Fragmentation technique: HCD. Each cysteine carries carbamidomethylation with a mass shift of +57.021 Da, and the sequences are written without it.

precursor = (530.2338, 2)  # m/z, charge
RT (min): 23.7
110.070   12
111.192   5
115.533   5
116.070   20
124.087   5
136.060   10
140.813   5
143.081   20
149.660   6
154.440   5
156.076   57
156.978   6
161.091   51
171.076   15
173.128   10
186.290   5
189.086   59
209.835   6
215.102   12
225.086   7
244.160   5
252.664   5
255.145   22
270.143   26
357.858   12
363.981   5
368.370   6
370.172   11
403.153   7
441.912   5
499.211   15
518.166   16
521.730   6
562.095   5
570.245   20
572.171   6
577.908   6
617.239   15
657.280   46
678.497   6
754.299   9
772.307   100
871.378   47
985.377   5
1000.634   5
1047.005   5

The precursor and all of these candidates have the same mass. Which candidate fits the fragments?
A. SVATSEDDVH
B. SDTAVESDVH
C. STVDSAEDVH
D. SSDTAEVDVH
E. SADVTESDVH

Answer: C
Matched fragment ions of the b and y series: 3 for A, 3 for B, 9 for C, 3 for D and 3 for E.

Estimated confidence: 0.99
Matched peaks: y1 156.076; y2 255.145; y3 370.172; y4 499.211; y5 570.245; y6 657.280; y7 772.307; y8 871.378; b2 189.086; y7-18 754.299; b2-18 171.076; b3-18 270.143; a2 161.091; internal VD 215.102; imm(H) 110.070